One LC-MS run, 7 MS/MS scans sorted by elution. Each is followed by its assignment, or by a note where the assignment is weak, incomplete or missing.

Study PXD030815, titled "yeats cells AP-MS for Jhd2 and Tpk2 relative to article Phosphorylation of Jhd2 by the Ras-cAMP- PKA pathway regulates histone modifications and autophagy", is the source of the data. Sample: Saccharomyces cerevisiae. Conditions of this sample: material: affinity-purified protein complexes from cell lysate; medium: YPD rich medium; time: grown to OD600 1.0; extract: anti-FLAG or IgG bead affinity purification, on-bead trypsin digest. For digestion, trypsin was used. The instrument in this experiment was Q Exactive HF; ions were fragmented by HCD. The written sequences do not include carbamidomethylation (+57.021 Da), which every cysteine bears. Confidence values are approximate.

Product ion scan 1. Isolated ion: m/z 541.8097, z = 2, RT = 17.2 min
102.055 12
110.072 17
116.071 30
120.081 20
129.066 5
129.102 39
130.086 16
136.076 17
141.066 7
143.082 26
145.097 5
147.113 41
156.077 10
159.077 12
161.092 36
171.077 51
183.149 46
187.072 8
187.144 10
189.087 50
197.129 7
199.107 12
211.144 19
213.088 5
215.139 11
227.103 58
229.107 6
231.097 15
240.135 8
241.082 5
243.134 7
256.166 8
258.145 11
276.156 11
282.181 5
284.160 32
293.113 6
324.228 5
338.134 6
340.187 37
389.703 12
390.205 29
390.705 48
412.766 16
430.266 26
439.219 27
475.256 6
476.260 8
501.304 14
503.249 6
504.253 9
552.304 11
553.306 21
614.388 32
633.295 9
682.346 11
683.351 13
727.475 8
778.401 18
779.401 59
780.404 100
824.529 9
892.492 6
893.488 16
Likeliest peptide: EEPILAPSVK
Probability: 0.99
Formula: C49H83N11O16; From protein: Small ribosomal subunit protein uS3 (RPS3, P05750)
Marked peaks: 102.055 = a1+, 129.102 = y1-H2O+, 130.086 = y1-NH3+, 147.113 = y1+, 231.097 = a2+, 241.082 = b2-H2O+, 338.134 = b3-H2O+, 412.766 = y8++, 430.266 = y4+, 501.304 = y5+, 614.388 = y6+, 727.475 = y7+, 824.529 = y8+

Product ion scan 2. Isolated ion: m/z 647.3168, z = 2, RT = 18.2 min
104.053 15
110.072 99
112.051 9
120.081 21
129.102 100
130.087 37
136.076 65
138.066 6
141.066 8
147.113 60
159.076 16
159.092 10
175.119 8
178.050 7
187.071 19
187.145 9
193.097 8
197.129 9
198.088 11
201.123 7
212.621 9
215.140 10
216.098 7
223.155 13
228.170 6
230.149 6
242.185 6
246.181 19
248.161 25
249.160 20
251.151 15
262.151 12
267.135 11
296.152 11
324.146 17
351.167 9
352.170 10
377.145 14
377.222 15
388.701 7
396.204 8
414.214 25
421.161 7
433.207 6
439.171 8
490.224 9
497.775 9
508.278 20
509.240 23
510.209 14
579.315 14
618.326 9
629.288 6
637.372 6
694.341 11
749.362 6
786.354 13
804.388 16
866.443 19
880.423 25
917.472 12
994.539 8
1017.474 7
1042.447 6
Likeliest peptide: YLHWDAPYTK
Probability: 0.99
Formula: C63H84N14O16; From protein: Acetyl-coenzyme A synthetase 2 (ACS2, P52910)
Marked peaks: 110.072 = immonium H, 129.102 = y1-H2O+, 130.087 = y1-NH3+, 136.076 = immonium Y, 147.113 = y1+, 159.076 = int DA-CO, 159.092 = immonium W, 187.071 = int DA, 223.155 = int LH-CO, 230.149 = y2-H2O+, 248.161 = y2+, 249.160 = a2+, 251.151 = int LH, 296.152 = int HW-CO, 324.146 = int HW, 396.204 = b3-H2O+, 414.214 = b3+, 433.207 = b7-H2O++, 439.171 = int HWD, 508.278 = y4+, 509.240 = y8++, 510.209 = int HWDA, 579.315 = y5+, 694.341 = y6+, 786.354 = b6+, 880.423 = y7+, 1017.474 = y8+

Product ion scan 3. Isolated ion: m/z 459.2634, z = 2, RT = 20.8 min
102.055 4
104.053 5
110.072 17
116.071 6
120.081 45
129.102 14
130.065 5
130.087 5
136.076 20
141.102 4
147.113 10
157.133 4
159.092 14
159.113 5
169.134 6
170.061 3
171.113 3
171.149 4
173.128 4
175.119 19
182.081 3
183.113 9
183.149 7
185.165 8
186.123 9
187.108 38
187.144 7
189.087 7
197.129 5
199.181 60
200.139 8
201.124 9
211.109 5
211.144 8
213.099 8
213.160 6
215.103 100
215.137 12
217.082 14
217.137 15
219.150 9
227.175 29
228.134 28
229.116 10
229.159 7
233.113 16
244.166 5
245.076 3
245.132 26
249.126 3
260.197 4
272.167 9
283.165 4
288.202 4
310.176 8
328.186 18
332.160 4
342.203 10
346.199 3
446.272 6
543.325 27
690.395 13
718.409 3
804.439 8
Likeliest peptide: INFPTVAR
Probability: 0.99
Formula: C42H68N12O11; From protein: 5-aminolevulinate synthase, mitochondrial (HEM1, P09950)
Marked peaks: 120.081 = immonium F, 175.119 = y1+, 200.139 = a2+, 211.109 = b2-NH3+, 228.134 = b2+, 272.167 = y5++, 446.272 = y4+, 543.325 = y5+, 690.395 = y6+, 804.439 = y7+

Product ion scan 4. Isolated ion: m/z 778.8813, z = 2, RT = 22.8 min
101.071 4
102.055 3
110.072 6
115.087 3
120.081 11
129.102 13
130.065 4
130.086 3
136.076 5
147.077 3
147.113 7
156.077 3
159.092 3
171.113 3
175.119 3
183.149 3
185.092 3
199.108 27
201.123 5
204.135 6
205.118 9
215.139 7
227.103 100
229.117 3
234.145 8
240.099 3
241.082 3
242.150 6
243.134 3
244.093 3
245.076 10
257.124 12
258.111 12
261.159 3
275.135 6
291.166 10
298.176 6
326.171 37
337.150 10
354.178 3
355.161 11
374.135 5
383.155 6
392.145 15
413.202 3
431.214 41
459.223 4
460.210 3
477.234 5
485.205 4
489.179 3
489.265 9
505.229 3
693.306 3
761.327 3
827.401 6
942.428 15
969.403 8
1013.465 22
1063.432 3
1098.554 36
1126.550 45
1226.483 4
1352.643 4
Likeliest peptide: RVGNVGEDDAIPEVS
Probability: 0.85
Formula: C64H105N19O26; From protein: Elongation factor 3A (YEF3, P16521)
Marked peaks: 102.055 = immonium E, 205.118 = y2+, 326.171 = int PEV, 413.202 = y4-H2O+, 431.214 = y4+, 827.401 = b8+, 942.428 = b9+, 1013.465 = b10+, 1098.554 = a11+, 1126.550 = b11+, 1352.643 = b13+

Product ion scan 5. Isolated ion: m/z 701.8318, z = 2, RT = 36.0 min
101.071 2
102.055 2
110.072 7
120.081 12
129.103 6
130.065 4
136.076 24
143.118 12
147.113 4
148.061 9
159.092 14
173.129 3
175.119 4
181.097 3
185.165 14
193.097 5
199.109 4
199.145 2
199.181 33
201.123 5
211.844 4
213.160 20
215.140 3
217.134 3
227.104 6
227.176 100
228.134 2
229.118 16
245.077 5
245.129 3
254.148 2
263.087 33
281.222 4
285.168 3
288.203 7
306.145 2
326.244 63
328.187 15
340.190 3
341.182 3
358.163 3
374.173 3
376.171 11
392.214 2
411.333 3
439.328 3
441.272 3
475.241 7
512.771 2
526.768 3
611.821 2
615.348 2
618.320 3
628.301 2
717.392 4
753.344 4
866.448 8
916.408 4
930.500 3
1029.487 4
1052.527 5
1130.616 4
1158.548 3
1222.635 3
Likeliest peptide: FPELYTEMSGTK
Probability: 0.90
Formula: C63H95N13O21S; From protein: V-type proton ATPase catalytic subunit A (VMA1, P17255)
Marked peaks: 102.055 = immonium E, 120.081 = immonium F, 129.103 = y1-H2O+, 136.076 = immonium Y, 147.113 = y1+, 217.134 = a2+, 245.129 = b2+, 374.173 = b3+, 392.214 = y4+, 628.301 = y11++, 753.344 = y7+, 916.408 = y8+, 1029.487 = y9+, 1158.548 = y10+

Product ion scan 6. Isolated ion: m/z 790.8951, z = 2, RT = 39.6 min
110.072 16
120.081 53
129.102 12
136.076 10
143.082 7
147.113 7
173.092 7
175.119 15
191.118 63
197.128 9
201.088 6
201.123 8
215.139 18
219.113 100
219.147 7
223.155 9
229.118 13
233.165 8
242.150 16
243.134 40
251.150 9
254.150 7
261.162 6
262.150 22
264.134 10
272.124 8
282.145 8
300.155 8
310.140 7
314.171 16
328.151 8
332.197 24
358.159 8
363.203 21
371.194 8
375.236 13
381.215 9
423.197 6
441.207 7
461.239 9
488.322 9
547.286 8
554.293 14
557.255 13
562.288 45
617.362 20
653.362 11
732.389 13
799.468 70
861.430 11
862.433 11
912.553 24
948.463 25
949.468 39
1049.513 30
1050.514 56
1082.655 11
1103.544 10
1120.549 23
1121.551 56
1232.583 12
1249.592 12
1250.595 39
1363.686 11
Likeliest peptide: AFLEATSEDEIISR
Probability: 0.99
Formula: C68H109N17O26; From protein: ATP-dependent 6-phosphofructokinase subunit alpha (PFK1, P16861)
Marked peaks: 120.081 = immonium F, 175.119 = y1+, 191.118 = a2+, 219.113 = b2+, 262.150 = y2+, 314.171 = int LEA, 332.197 = b3+, 358.159 = int DEI, 375.236 = y3+, 461.239 = b4+, 488.322 = y4+, 617.362 = y5+, 732.389 = y6+, 861.430 = y7+, 862.433 = y7+ 13C, 948.463 = y8+, 1049.513 = y9+, 1120.549 = y10+, 1249.592 = y11+

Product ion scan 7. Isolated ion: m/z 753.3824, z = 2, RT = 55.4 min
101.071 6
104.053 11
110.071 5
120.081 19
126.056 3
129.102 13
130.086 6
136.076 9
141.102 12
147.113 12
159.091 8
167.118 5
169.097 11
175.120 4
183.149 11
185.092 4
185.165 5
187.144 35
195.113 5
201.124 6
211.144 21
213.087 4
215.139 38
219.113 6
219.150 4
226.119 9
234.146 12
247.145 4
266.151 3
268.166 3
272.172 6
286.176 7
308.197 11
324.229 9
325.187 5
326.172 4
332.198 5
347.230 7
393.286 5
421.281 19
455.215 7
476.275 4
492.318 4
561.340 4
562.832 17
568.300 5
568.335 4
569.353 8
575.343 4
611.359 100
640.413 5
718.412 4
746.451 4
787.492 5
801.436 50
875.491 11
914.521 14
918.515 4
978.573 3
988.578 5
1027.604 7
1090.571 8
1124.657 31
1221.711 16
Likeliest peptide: VGMQGDMFGIVVPR
Probability: 0.65
Marked peaks: 101.071 = immonium Q, 104.053 = immonium M, 120.081 = immonium F, 129.102 = a2+, 175.120 = y1+, 272.172 = y2+, 455.215 = b5-H2O+, 640.413 = y6+, 787.492 = y7+, 918.515 = y8+, 1090.571 = y10+